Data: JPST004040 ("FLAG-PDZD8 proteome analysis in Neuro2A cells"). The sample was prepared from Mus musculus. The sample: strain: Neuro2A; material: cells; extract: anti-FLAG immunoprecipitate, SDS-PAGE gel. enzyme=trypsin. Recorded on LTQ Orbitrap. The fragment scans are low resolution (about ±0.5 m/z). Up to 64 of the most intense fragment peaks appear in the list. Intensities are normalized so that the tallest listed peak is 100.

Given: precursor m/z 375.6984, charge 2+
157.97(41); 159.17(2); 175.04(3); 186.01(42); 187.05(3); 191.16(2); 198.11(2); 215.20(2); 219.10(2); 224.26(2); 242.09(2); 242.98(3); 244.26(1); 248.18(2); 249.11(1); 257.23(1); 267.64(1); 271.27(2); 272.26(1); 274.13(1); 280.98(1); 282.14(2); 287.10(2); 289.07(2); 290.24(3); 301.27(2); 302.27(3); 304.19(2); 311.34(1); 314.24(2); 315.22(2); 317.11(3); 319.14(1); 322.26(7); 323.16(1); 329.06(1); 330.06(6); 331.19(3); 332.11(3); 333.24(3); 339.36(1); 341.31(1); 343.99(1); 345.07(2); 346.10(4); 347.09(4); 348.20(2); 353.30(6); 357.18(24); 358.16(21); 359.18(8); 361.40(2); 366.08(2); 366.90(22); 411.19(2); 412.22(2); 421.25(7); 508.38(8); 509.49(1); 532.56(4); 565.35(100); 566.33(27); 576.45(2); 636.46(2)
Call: [Carbamidomethyl]-GAGSVFR
P(correct): 85%
Explained intensity: 64%
Bond coverage: 5 of 6
Neutral mass: 749.382 Da
Order taken from the database: G1-A2
Fragment assignments:
- 157.97: a2
- 175.04: y1
- 186.01: b2
- 242.98: b3
- 304.19: y2-18
- 322.26: y2
- 330.06: b4
- 366.90: precursor-18^2
- 411.19: b5-18
- 421.25: y3
- 508.38: y4
- 509.49: y4+i
- 565.35: y5
- 566.33: y5+i